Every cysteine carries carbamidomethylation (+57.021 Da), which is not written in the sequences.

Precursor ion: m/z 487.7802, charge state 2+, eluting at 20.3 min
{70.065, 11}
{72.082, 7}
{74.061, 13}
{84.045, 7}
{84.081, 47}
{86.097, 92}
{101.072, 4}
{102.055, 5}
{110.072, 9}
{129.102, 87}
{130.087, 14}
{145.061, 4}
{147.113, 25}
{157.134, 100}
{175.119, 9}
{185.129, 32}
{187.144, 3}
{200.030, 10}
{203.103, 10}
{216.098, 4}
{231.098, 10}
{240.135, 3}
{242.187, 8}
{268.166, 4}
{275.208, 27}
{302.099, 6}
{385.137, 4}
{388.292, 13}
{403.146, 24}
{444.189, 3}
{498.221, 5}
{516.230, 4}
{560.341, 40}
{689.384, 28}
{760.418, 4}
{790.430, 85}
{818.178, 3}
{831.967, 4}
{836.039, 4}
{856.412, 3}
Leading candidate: ALTEGDIKK (almost certain)
Modified residues: none
Formula: C42H75N11O15
Calculated monoisotopic mass: 973.5444 Da
Precursor mass error: +1.5 ppm
Matched intensity: 87%
Neutral mass: 973.546 Da
Stretches of unproven order: A1-L2, G5-D6
Ion assignments: 74.061 imm. T | 84.045 imm. E-H2O | 84.081 imm. K-NH3 | 86.097 imm. L/I | 102.055 imm. E | 129.102 y1-H2O+ | 130.087 y1-NH3+ | 147.113 y1+ | 157.134 a2+ | 185.129 b2+ | 203.103 int(TE-CO) | 231.098 int(TE) | 242.187 int(IK) | 268.166 b3-H2O+ | 275.208 y2+ | 302.099 int(EGD) | 388.292 y3+ | 403.146 int(TEGD) | 560.341 y5+ | 689.384 y6+ | 790.430 y7+

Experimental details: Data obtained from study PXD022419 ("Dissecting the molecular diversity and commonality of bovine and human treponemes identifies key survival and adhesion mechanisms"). Recorded for this sample: organism: Treponema phagedenis; material: cell pellet. The protein sample was treated with trypsin for digestion. Which instrument? Q Exactive.